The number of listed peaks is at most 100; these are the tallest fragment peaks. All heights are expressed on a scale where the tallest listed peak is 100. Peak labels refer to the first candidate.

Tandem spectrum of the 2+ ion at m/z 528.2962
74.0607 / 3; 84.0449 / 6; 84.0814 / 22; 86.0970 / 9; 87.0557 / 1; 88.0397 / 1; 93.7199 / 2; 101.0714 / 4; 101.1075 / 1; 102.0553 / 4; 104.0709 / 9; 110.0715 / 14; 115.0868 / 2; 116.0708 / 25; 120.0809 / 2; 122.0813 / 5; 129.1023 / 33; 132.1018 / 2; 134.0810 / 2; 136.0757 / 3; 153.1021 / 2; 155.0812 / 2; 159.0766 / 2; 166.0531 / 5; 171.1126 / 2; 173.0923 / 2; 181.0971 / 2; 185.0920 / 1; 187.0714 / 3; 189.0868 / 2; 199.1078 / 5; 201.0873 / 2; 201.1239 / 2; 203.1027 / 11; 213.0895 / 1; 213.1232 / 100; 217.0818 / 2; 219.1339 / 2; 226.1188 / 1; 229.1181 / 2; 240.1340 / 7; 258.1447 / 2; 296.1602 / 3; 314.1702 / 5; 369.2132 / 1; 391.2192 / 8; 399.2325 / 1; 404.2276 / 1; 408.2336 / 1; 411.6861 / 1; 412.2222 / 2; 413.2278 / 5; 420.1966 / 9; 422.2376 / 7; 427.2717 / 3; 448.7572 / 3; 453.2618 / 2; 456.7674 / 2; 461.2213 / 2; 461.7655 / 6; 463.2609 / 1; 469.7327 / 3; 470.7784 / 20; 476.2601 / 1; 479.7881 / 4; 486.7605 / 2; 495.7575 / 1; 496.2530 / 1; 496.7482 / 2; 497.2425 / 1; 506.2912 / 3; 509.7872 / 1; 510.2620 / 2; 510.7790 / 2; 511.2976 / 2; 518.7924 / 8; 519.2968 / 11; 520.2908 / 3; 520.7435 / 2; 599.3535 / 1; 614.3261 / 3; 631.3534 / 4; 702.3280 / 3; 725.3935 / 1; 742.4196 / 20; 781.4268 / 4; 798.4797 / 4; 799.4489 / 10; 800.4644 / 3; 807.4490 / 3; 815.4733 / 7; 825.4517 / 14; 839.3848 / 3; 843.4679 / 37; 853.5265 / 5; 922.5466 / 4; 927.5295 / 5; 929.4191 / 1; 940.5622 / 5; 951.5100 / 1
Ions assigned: 116.0708: y_1 +P, 213.1232: y_2 +P, 314.1702: y_3 +T, 399.2325: b_3 +REL, 614.3261: b_5 +SQ, 742.4196: b_6 +K, 843.4679: b_7 +T, 422.2376: b_7++, 296.1602: y_3-H2O, 725.3935: b_6-NH3, 825.4517: b_7-H2O, 413.2278: b_7-H2O++, 815.4733: a_7, 171.1126: internal TP-CO, 181.0971: internal TP-H2O, 199.1078: internal TP, 201.1239: internal LS, 74.0607: T immonium, 84.0449: E-H2O immonium, 84.0814: K-NH3 immonium, 86.0970: L/I immonium, 101.0714: Q immonium, 101.1075: K immonium, 102.0553: E immonium
Peptide call: RELSQKTPP
P(correct): 0.98
Competing matches: none in contention
Error: +0.7 ppm
Explained intensity: 49%

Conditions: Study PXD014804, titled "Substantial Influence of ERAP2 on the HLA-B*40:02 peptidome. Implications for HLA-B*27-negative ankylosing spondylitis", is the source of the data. Sampled organism(s): Homo sapiens. Sample conditions: strain: HMy2.C1R transfected with HLA-B*40:02; material: B lymphoblastoid cells; extract: HLA class I-bound peptides (W6/32 immunoaffinity, acid elution). Peptides analyzed as is, no protease digest. Recorded with HCD fragmentation (instrument: Q Exactive).